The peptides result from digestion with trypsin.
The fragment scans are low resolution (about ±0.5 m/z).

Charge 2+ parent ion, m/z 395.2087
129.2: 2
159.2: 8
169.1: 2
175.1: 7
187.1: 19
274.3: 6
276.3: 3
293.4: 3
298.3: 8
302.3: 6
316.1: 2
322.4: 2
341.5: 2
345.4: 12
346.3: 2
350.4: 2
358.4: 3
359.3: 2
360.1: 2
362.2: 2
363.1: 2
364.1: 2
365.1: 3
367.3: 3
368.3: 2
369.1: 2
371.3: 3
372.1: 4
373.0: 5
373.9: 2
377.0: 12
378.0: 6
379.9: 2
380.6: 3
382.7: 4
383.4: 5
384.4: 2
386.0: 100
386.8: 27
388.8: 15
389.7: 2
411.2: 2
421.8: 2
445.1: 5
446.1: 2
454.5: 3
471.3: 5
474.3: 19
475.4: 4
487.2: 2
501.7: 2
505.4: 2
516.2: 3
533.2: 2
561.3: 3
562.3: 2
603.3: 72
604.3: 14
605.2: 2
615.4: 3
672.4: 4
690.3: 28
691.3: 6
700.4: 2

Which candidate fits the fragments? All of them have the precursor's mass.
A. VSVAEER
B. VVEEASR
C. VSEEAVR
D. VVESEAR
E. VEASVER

C, namely VSEEAVR.

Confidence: confident
Peak identities: 159.2 [a2]; 169.1 [b2-H2O]; 175.1 [y1]; 187.1 [b2]; 274.3 [y2]; 316.1 [b3]; 345.4 [y3 or y6++]; 386.0 [prec-H2O++]; 445.1 [b4]; 446.1 [b4 isotope]; 474.3 [y4]; 475.4 [y4 isotope]; 516.2 [b5]; 603.3 [y5]; 604.3 [y5 isotope]; 615.4 [b6]; 672.4 [y6-H2O]; 690.3 [y6]; 691.3 [y6 isotope]